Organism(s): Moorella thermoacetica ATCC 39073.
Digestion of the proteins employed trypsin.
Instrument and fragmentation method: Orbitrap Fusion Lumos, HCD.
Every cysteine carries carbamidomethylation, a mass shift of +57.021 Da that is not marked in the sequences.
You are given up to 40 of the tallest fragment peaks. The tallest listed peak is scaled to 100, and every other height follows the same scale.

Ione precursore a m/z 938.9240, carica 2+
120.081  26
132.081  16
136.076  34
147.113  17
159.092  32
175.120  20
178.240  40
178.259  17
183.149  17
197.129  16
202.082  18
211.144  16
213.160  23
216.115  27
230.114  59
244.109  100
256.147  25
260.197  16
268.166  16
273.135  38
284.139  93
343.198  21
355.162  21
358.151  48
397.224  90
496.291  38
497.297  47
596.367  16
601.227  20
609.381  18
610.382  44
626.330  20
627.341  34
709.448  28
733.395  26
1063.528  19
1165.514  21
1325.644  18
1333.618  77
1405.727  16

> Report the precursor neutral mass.
That works out to 1875.833 Da: (m/z − 1.00728) × 2.

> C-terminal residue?
K = lysine.

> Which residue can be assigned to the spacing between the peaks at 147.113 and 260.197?
Taking the difference yields 113.084, in agreement with leucine or isoleucine (L/I), residue mass 113.084.

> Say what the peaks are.
120.081 imm(F)
136.076 imm(Y)
147.113 y1
159.092 imm(W)
216.115 a2
244.109 b2
260.197 y2
355.162 internal PAGE
358.151 b3
601.227 internal PAGEMD
733.395 y5
1165.514 y9
1333.618 y11

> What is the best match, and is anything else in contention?
GWNWPAGEMDFYYLK (confidence 99%)

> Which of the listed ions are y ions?
y1, y2, y5, y9 and y11.